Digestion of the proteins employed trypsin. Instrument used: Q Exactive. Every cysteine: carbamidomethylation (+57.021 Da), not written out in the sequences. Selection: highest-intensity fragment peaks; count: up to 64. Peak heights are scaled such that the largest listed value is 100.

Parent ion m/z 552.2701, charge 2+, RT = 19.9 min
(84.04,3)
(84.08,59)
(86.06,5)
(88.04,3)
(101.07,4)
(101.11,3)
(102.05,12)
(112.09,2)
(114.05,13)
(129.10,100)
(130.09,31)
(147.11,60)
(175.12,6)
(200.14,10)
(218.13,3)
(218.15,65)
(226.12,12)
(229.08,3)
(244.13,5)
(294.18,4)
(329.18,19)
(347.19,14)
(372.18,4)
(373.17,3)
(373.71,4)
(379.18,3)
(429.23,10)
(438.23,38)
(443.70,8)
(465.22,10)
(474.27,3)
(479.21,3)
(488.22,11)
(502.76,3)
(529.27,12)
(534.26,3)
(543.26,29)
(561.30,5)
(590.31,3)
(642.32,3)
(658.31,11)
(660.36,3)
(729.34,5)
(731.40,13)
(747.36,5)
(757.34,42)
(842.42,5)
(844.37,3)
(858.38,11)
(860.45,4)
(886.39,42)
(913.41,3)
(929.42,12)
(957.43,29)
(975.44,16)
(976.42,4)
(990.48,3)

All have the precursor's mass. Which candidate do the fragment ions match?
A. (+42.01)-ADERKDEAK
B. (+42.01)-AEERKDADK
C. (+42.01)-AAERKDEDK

Selected: A, (+42.01)-ADERKDEAK. b and y ions with a match: 16 for A, 5 for B and 5 for C.

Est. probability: 99%
Fragment ions: [(84.04, "imm E-H2O"), (84.08, "imm K-NH3"), (86.06, "a1"), (88.04, "imm D"), (101.11, "imm K"), (102.05, "imm E"), (112.09, "imm R-NH3"), (114.05, "b1"), (129.10, "y1-H2O"), (130.09, "y1-NH3"), (147.11, "y1"), (200.14, "y2-H2O"), (218.15, "y2"), (229.08, "b2"), (244.13, "int KD"), (329.18, "y3-H2O"), (347.19, "y3"), (373.17, "int KDE"), (373.71, "y6++"), (379.18, "b6++"), (429.23, "y7-H2O++"), (438.23, "y7++"), (443.70, "b7++"), (479.21, "b8++"), (529.27, "int DERK"), (543.26, "precursor-H2O++"), (590.31, "y5"), (642.32, "b5"), (757.34, "b6"), (886.39, "b7"), (957.43, "b8"), (990.48, "y8")]